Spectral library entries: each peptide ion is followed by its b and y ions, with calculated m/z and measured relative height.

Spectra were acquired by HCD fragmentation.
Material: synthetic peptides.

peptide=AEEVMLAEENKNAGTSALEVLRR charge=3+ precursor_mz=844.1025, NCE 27
(175.119,9%) y1
(201.087,24%) b2
(330.130,38%) b3
(429.198,36%) b4
(560.238,12%) b5
(643.862,5%) y12++
(673.323,11%) b6
(707.910,7%) y13++
(744.360,7%) b7
(764.931,11%) y14++
(829.453,35%) y15++
(873.402,3%) b8
(873.404,3%) b17++
(893.974,43%) y16++
(929.492,100%) y17++
(986.035,75%) y18++
(1051.555,71%) y19++
(1101.089,13%) y20++
(1116.488,12%) b10
(1165.610,11%) y21++
(1178.594,7%) b22++

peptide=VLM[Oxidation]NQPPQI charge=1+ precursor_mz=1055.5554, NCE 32
(213.160,2%) b2
(260.160,3%) y2
(357.213,19%) y3
(360.195,4%) b3
(454.266,100%) y4
(474.238,3%) b4
(602.297,4%) b5
(699.349,1%) b6
(796.402,1%) b7
(924.461,1%) b8

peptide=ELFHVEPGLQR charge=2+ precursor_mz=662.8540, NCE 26
(175.119,42%) y1
(243.134,11%) b2
(468.257,100%) y8++
(527.261,38%) b4
(541.791,75%) y9++
(570.336,78%) y5
(626.330,50%) b5
(699.378,98%) y6
(755.372,39%) b6
(798.447,84%) y7
(935.506,35%) y8
(1082.574,14%) y9

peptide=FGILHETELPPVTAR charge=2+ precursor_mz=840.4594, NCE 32
(175.119,13%) y1
(205.097,7%) b2
(246.156,2%) y2
(318.181,26%) b3
(347.204,7%) y3
(431.265,4%) b4
(446.272,2%) y4
(543.325,10%) y5
(568.324,27%) b5
(625.330,45%) y11++
(640.378,100%) y6
(681.872,8%) y12++
(697.367,23%) b6
(753.462,29%) y7
(766.925,4%) y14++
(798.414,5%) b7
(882.504,23%) y8
(927.457,15%) b8
(983.552,81%) y9
(1040.541,20%) b9
(1112.595,66%) y10
(1137.594,2%) b10
(1249.654,45%) y11
(1362.738,6%) y12

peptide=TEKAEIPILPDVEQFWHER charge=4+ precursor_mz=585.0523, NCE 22
(175.119,1%) y1
(231.098,1%) b2
(336.682,4%) b6++
(385.208,20%) b7++
(441.220,2%) y3
(441.750,10%) b8++
(448.211,32%) y10+++
(485.905,8%) y11+++
(498.292,11%) b9++
(516.238,1%) y7++
(555.951,32%) y13+++
(559.272,6%) b5
(565.773,2%) y8++
(623.286,2%) y9++
(671.812,100%) y10++
(728.354,22%) y11++
(769.409,2%) b7
(774.368,1%) y5
(784.896,5%) y12++
(833.423,12%) y13++
(882.493,23%) b8
(902.427,1%) y6
(995.577,6%) b9
(1031.469,1%) y7
(1342.617,1%) y10

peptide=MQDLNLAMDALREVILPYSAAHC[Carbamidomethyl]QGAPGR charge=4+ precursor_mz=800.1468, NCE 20
(260.106,6%) b2
(329.193,1%) y3
(375.133,3%) b3
(457.879,1%) y13+++
(488.217,1%) b4
(602.260,1%) b5
(686.315,8%) y13++
(715.344,1%) b6
(722.713,1%) y20+++
(742.857,3%) y14++
(751.361,1%) b13++
(761.055,1%) y21+++
(799.399,5%) y15++
(800.895,100%) b14++
(804.735,3%) y22+++
(828.414,5%) y23+++
(848.933,1%) y16++
(857.437,2%) b15++
(866.109,3%) y24+++
(904.123,6%) y25+++
(913.979,2%) b16++
(941.818,2%) y26+++
(953.437,1%) y9
(980.160,17%) y27+++
(991.505,1%) y18++
(1022.846,2%) y28+++

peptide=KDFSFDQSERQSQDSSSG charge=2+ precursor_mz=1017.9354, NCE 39
(163.071,27%) y2
(244.129,100%) b2
(250.103,7%) y3
(391.198,53%) b3
(625.298,16%) b5
(728.329,4%) b12++
(740.325,24%) b6
(779.324,5%) y14++
(849.871,7%) b14++
(951.413,31%) y9
(1080.455,17%) y10
(1084.458,5%) b9
(1167.487,32%) y11
(1240.559,4%) b10
(1295.546,28%) y12
(1410.573,15%) y13

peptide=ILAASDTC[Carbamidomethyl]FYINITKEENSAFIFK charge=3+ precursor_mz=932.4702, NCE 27
(147.113,9%) y1
(227.175,94%) b2
(294.181,22%) y2
(298.213,54%) b3
(369.250,11%) b4
(407.265,8%) y3
(657.340,9%) y11++
(826.446,6%) y7
(827.446,11%) y14++
(908.978,12%) y15++
(982.512,16%) y16++
(1062.527,20%) y17++
(1084.531,10%) y9
(1113.051,27%) y18++
(1170.564,24%) y19++
(1214.080,59%) y20++
(1249.599,42%) y21++
(1285.118,100%) y22++
(1313.674,16%) y11
(1540.801,12%) y13
(1653.885,6%) y14

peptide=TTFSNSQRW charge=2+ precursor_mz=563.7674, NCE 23
(203.103,88%) b2
(205.097,15%) y1
(345.670,1%) y5++
(350.171,7%) b3
(361.198,15%) y2
(389.186,1%) y6++
(437.203,9%) b4
(461.723,11%) b8++
(462.720,100%) y7++
(489.257,13%) y3
(513.244,16%) y8++
(551.246,3%) b5
(576.289,26%) y4
(638.278,2%) b6
(690.332,28%) y5
(766.337,1%) b7
(777.364,63%) y6
(922.438,8%) b8
(924.432,91%) y7
(1025.480,3%) y8

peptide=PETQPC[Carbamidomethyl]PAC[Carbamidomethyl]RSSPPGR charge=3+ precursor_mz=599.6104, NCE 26
(175.119,1%) y1
(227.103,20%) b2
(328.150,7%) b3
(378.709,1%) y7++
(426.246,1%) y4
(456.209,13%) b4
(542.769,7%) y10++
(553.262,1%) b5
(622.785,4%) y11++
(671.311,100%) y12++
(686.293,1%) b12++
(713.292,1%) b6
(735.340,15%) y13++
(785.864,65%) y14++
(850.386,17%) y15++

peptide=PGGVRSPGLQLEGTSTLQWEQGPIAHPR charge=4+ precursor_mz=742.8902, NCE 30
(155.081,67%) b2
(175.119,71%) y1
(212.103,33%) b3
(272.172,95%) y2
(326.182,15%) b7++
(354.693,17%) b8++
(409.231,35%) y3
(411.235,20%) b9++
(475.264,100%) b10++
(480.268,40%) y4
(531.806,18%) b11++
(554.305,15%) b6
(596.328,36%) b12++
(636.318,16%) y17+++
(675.362,21%) b14++
(690.405,53%) y6
(708.379,38%) b8
(747.426,91%) y7
(810.418,34%) y14++
(821.463,77%) b9
(875.485,79%) y8
(889.453,45%) y16++
(889.973,47%) b18++
(949.521,80%) b10
(953.974,30%) y17++
(1004.527,68%) y9
(1010.516,35%) y18++
(1047.534,22%) b20++
(1190.607,59%) y10
(1318.665,22%) y11

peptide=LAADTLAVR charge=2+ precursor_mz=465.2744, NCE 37
(175.119,38%) y1
(185.128,68%) b2
(229.658,1%) y4++
(256.166,4%) b3
(274.187,7%) y2
(280.182,1%) y5++
(345.224,22%) y3
(371.193,1%) b4
(373.214,2%) y7++
(458.309,21%) y4
(472.240,9%) b5
(559.356,92%) y5
(656.361,5%) b7
(674.383,43%) y6
(745.420,100%) y7
(816.457,59%) y8

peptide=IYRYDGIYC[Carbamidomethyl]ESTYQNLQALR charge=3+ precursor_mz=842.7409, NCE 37
(175.119,55%) y1
(277.155,4%) b2
(288.203,21%) y2
(359.240,39%) y3
(433.256,15%) b3
(487.299,39%) y4
(596.319,4%) b4
(600.383,34%) y5
(602.776,3%) b9++
(711.346,51%) b5
(714.426,70%) y6
(768.367,51%) b6
(842.484,100%) y7
(881.452,94%) b7
(1005.548,63%) y8
(1044.515,58%) b8
(1106.595,32%) y9
(1125.534,3%) y18++
(1176.552,15%) b19++
(1193.627,40%) y10
(1204.546,14%) b9
(1322.670,17%) y11
(1333.588,16%) b10
(1420.620,4%) b11
(1482.701,5%) y12
(1521.668,3%) b12

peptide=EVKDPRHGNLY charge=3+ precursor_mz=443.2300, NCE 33
(182.081,100%) y1
(229.118,5%) b2
(295.165,15%) y2
(357.213,5%) b3
(428.725,36%) y7++
(431.730,1%) b7++
(460.241,6%) b8++
(472.240,76%) b4
(517.262,30%) b9++
(550.286,3%) y9++
(573.804,5%) b10++
(603.289,6%) y5
(759.390,4%) y6
(856.442,6%) y7
(919.474,3%) b8
(1033.517,2%) b9